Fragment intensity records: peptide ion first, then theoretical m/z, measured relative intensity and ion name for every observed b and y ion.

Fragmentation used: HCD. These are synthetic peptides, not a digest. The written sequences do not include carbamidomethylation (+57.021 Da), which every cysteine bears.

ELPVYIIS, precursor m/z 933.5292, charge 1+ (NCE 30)
219.13 15 y2
243.13 24 b2
340.19 30 b3
439.26 35 b4
602.32 100 b5
691.40 17 y6
715.40 54 b6

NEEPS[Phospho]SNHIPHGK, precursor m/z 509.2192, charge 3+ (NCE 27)
147.11 20 y1
204.13 18 y2
244.09 78 b2
341.19 4 y3
373.14 35 b3
438.25 69 y4
551.33 11 y5
577.26 100 y10 2+
641.78 19 y11 2+
690.27 11 b12 2+
706.30 17 y12 2+
889.46 5 y8

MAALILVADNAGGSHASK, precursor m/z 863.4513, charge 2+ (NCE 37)
147.11 4 y1
203.08 33 b2
234.14 3 y2
274.12 100 b3
305.18 5 y3
387.21 44 b4
442.24 15 y4
500.29 19 b5
529.27 8 y5
586.29 6 y6
613.37 4 b6
643.32 18 y7
714.35 11 y8
828.40 16 y9
943.42 14 y10
1014.46 41 y11
1113.53 32 y12
1226.61 31 y13
1339.70 11 y14

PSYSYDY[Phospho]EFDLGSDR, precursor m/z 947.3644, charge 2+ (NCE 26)
175.12 42 y1
185.09 56 b2
348.16 46 b3
377.18 11 y3
434.20 88 y4
435.19 39 b4
547.28 98 y5
598.25 11 b5
662.31 51 y6
713.28 42 b6
730.27 16 y11 2+
809.38 41 y7
855.32 54 y13 2+
898.84 13 y14 2+
1181.45 77 y9
1296.48 100 y10
1347.45 34 b10
1459.54 85 y11
1460.53 27 b11
1546.57 89 y12

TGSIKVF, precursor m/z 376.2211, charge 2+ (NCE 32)
159.08 100 b2
166.09 91 y1
246.11 26 b3
265.15 12 y2
393.25 86 y3
506.33 11 y4
586.36 19 b6
593.37 9 y5
650.39 18 y6

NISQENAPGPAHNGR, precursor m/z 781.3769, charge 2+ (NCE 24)
228.13 15 b2
232.14 7 y2
346.18 14 y3
483.24 15 y4
572.27 14 b5
624.30 8 y12 2+
651.33 9 y6
667.81 55 y13 2+
686.31 8 b6
757.35 33 b7
805.41 100 y8
876.44 22 y9
990.49 20 y10
1119.53 15 y11
1247.59 9 y12
1334.62 20 y13

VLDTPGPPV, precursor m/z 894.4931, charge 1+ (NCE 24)
312.19 29 y3
369.21 1 y4
429.23 3 b4
466.27 100 y5
526.29 2 b5
567.31 7 y6
583.31 4 b6
680.36 3 b7
682.34 2 y7

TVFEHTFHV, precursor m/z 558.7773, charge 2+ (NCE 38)
118.09 12 y1
201.12 93 b2
255.15 100 y2
320.66 22 y5 2+
348.19 6 b3
385.19 5 y6 2+
402.21 39 y3
458.72 15 y7 2+
477.23 9 b4
503.26 33 y4
614.29 7 b5
640.32 37 y5
715.34 9 b6
769.36 15 y6
862.41 3 b7
916.43 29 y7
1015.50 2 y8